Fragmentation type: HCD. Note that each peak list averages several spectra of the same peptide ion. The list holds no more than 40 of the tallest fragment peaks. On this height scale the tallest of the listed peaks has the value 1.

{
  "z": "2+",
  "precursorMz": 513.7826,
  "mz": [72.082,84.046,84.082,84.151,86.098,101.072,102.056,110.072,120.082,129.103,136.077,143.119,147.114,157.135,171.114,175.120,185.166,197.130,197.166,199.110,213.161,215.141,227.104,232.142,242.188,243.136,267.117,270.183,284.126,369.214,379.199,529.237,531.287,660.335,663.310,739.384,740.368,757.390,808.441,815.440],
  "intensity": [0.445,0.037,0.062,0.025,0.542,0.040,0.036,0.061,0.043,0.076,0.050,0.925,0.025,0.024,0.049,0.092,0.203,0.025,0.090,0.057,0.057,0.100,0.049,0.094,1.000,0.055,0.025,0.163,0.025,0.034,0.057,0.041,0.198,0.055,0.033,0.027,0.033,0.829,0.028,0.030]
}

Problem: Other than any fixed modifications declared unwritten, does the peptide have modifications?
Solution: Yes, the peptide bears carbamidomethylation on the N-terminus.

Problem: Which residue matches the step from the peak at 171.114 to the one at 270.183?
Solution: Delta = 99.069; match: valine (V) (residue mass 99.068).

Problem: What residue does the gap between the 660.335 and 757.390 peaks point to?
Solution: Measured gap 97.055 versus residue mass 97.053: a match to proline (P).

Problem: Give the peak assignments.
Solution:
175.120	y1 +R
232.142	y2 +G
531.287	y5 +GIE
660.335	y6 +E
757.390	y7 +P
379.199	y7²⁺
171.114	b1 +(cam)-L
270.183	b2 +V
739.384	y7-H2O
740.368	y7-NH3
143.119	a1
242.188	a2
197.130	internal VP
199.110	internal PE-CO
215.141	internal IE-CO
227.104	internal PE
243.136	internal IE
284.126	internal PEG
72.082	Imm-V
84.046	Imm-E-H2O
86.098	Imm-L/I
102.056	Imm-E

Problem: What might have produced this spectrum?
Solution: (cam)-LVPEGIEGR
Assignment confidence: 0.99
Alternatives: none

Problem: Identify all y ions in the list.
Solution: y1, y2, y5, y6 and y7.